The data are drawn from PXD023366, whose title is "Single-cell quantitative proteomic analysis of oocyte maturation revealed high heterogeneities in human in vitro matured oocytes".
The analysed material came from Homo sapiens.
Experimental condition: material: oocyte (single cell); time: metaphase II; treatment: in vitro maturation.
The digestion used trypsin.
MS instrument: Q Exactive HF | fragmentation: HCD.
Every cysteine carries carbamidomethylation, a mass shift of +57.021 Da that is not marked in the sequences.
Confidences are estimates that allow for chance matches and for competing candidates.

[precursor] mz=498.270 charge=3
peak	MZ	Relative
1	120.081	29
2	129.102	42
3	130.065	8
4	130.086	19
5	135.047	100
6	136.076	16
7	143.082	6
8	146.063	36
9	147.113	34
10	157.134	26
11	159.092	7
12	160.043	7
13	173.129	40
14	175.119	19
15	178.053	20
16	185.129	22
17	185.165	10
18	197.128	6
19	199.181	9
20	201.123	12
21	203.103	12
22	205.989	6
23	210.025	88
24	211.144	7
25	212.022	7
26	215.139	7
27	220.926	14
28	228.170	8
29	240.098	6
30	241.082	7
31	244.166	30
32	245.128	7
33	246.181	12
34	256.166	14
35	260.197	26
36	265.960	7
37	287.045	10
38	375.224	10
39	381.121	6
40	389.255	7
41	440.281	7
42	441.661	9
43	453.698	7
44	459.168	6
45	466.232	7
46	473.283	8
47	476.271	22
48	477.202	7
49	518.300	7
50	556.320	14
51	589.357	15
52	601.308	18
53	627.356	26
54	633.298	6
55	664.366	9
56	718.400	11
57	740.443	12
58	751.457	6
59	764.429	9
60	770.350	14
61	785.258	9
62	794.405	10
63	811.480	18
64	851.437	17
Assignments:
* 147.113 = y1
* 260.197 = y2
* 375.224 = y3
* 476.271 = y4
* 589.357 = y5
* 718.400 = y6
* 389.255 = b3
* 518.300 = b4
* 129.102 = y1-18
* 130.086 = y1-17
* 120.081 = imm. F
Hits:
* KFLEEQEITDLK: high
PTMs: none
Backbone bonds with an ion: 8 of 11
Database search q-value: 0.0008
Precursor neutral mass: 1491.788 Da